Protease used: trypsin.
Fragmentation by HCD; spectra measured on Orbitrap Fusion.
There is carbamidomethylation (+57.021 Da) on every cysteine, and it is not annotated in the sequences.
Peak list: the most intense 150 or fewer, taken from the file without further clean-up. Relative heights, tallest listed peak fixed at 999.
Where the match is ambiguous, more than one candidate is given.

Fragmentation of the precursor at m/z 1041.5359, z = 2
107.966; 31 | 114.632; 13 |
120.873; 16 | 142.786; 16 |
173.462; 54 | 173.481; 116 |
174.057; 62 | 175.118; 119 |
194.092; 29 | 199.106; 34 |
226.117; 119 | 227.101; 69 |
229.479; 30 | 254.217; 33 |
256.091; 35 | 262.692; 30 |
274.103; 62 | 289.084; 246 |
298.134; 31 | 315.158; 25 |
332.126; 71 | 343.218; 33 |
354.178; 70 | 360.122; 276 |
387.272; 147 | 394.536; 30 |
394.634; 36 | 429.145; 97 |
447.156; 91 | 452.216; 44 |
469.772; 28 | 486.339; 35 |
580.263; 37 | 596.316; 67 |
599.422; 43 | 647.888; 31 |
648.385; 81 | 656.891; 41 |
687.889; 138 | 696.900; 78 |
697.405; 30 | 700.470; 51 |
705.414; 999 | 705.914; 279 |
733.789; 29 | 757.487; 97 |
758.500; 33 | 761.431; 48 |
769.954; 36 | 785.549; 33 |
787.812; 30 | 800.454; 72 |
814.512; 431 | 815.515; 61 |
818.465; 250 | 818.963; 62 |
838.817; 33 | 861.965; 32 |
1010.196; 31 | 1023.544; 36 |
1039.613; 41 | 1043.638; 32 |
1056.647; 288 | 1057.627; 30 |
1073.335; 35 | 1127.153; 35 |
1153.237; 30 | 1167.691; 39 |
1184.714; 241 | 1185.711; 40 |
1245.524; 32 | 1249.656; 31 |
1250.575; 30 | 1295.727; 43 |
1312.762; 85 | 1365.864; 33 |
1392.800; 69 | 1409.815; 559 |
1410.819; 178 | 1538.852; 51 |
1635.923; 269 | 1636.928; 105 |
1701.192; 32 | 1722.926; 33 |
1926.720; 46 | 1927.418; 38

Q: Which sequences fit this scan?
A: [Acetyl]-MDASPEPQQK[GG]GGTLVLVR 99%

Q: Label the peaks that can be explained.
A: y1 at 175.118, y3 at 387.272, y4 at 486.339, y5 at 599.422, y6 at 700.470, y7 at 757.487, y8 at 814.512, y9 at 1056.647, y10 at 1184.714, y11 at 1312.762, y11²⁺ at 656.891, y12 at 1409.815, y12²⁺ at 705.414, y13 at 1538.852, y14 at 1635.923, y14²⁺ at 818.465, y15 at 1722.926, y15²⁺ at 861.965, b1 at 174.057, b2 at 289.084, b3 at 360.122, b4 at 447.156, y9-NH3 at 1039.613, y10-NH3 at 1167.691, y11-NH3 at 1295.727, y11-H2O²⁺ at 647.888, y11-NH3²⁺ at 648.385, y12-NH3 at 1392.800, y12-NH3²⁺ at 696.900, y13-NH3²⁺ at 761.431, b4-H2O at 429.145, a3 at 332.126, internal PE-CO at 199.106, internal PQ at 226.117, internal PE at 227.101, internal DAS-H2O at 256.091, internal DAS at 274.103, internal PQQ at 354.178, internal PEPQ at 452.216, internal PQQK[GG] at 596.316, y12-NH3²⁺ M+1 at 697.405, y12²⁺ M+1 at 705.914, y8 M+1 at 815.515, y14²⁺ M+1 at 818.963, y10 M+1 at 1185.711, y12 M+1 at 1410.819, y14 M+1 at 1636.928

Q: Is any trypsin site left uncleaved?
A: No missed cleavages.

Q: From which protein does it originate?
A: Sulfate anion transporter 1 (Slc26a1, P58735), residues 1 to 18.

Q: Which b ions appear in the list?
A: b1, b2, b3 and b4.

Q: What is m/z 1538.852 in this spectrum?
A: m/z 1538.852 represents y13, namely the last 13 residues (EPQQKGGTLVLVR), charge 1+.